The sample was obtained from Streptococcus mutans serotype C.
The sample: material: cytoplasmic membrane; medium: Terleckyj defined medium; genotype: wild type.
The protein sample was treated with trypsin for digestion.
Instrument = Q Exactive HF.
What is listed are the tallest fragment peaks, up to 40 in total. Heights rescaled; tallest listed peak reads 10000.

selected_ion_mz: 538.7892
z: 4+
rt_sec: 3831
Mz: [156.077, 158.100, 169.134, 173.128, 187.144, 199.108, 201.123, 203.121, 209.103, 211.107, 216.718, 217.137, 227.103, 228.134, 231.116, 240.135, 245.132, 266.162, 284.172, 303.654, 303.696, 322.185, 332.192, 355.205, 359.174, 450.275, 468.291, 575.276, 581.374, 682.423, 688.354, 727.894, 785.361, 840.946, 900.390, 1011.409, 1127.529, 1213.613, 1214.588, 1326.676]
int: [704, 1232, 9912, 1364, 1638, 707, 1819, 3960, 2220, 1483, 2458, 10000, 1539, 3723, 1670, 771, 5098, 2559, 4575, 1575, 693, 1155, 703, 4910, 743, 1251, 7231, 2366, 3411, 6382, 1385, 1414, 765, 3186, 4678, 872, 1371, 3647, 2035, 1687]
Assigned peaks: 284.172 = y2 +HK; 355.205 = y3 +A; 468.291 = y4 +L; 581.374 = y5 +I; 682.423 = y6 +T; 1213.613 = y11; 1326.676 = y12 +L; 727.894 = y13 2+ +K; 840.946 = y15 2+ +PE; 245.132 = b2 +IM; 266.162 = y2-H2O; 217.137 = a2; 173.128 = internal LS-CO; 199.108 = internal PE-CO; 201.123 = internal LS; 203.121 = internal MV-CO; 209.103 = internal AH; 227.103 = internal PE; 228.134 = internal VQ; 231.116 = internal MV; 322.185 = internal LAH; 359.174 = internal MVQ
Suggested sequence: IMVQPEKLSDDDVTILAHK
Est. probability: 0.99
Other contenders: none found
Chemical formula: C94H158N24O31S | Calculated monoisotopic mass: 2151.1246 Da | Error: +1.5 ppm | Intensity explained: 67% | Bond coverage: 10 of 18 | Order not shown by the fragments: I1-M2, V3-Q4, P5-E6, S9-V13, H18-K19